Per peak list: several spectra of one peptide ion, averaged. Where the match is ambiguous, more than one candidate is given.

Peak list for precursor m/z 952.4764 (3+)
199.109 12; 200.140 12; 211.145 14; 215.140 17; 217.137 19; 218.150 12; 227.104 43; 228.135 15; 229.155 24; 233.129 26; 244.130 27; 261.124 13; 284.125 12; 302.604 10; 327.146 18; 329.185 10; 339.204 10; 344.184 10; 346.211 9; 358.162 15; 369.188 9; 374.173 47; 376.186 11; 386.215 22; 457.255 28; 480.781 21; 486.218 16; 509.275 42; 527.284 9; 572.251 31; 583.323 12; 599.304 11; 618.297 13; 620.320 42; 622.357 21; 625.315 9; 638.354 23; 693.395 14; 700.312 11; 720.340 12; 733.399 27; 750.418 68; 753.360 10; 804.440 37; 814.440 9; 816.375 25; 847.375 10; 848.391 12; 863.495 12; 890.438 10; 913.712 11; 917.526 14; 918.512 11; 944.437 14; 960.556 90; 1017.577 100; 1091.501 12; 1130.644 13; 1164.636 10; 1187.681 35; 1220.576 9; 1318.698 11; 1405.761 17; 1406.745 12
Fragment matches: 218.150 [y2 +AK], 346.211 [y3 +Q], 509.275 [y4 +Y], 622.357 [y5 +I], 693.395 [y6 +A], 750.418 [y7 +G], 863.495 [y8 +I], 960.556 [y9 +P], 480.781 [y9(2+)], 1017.577 [y10 +G], 1187.681 [y12 +GL], 1405.761 [y14 +SM], 261.124 [b2 +LM(+15.99)], 200.140 [y2-H2O], 329.185 [y3-NH3], 233.129 [a2], 199.109 [int(PT)], 211.145 [int(PI)], 227.104 [int(PE)], 228.135 [int(GLG)], 339.204 [int(PIGA)], 374.173 [int(PEF)], 1406.745 [y14 iso1]
Suggested sequence: LM(+15.99)PEFW(+58.01)QFPTVSMGLGPIGAIYQAK
Reliability: 80%
Could also be: LMPEFW(+58.01)QFPTVSM(+15.99)GLGPIGAIYQAK 10%; LMPEFW(+58.01)QFP(+15.99)TVSMGLGPIGAIYQAK 10%
These differ only in where the modification sits.
Taxon: Escherichia coli

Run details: The sample comes from Escherichia coli. The experiment used HCD for fragmentation.